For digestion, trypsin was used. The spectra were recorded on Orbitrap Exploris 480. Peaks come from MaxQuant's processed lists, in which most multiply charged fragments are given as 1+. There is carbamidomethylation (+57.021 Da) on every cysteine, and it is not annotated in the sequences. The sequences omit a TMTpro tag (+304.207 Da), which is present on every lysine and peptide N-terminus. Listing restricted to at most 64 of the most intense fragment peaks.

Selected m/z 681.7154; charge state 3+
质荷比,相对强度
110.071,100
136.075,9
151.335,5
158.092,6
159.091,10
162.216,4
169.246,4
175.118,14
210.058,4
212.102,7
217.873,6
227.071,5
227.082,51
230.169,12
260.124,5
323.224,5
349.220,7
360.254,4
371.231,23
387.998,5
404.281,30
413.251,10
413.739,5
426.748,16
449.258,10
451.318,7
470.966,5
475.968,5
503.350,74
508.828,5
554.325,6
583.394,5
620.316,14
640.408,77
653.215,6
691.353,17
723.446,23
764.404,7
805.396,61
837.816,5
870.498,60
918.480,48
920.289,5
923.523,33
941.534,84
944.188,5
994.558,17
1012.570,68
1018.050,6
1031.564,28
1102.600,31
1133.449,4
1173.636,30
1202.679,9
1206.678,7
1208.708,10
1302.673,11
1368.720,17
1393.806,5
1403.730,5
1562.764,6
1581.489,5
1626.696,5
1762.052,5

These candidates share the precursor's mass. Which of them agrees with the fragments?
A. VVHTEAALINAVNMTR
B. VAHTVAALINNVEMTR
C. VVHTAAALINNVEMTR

A: VVHTEAALINAVNMTR.

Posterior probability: 99%
Fragment ions: immonium H = 110.071 | b6 = 941.534 | b3 = 640.408 | b2 = 503.350 | b7 = 1012.570 | y7 = 805.396 | b5 = 870.498 | y8 = 918.480 | b6-H2O = 923.523 | y10 = 1102.600 | b1 = 404.281 | y11 = 1173.636 | y9 = 1031.564 | b4++ = 371.231 | b4-H2O = 723.446 | y6 = 691.353 | b7-H2O = 994.558 | b5-H2O++ = 426.748 | y5 = 620.316 | y1 = 175.118 | y12 = 1302.673 | b8-H2O++ = 554.325 | y1-NH3 = 158.092 | y13 = 1403.730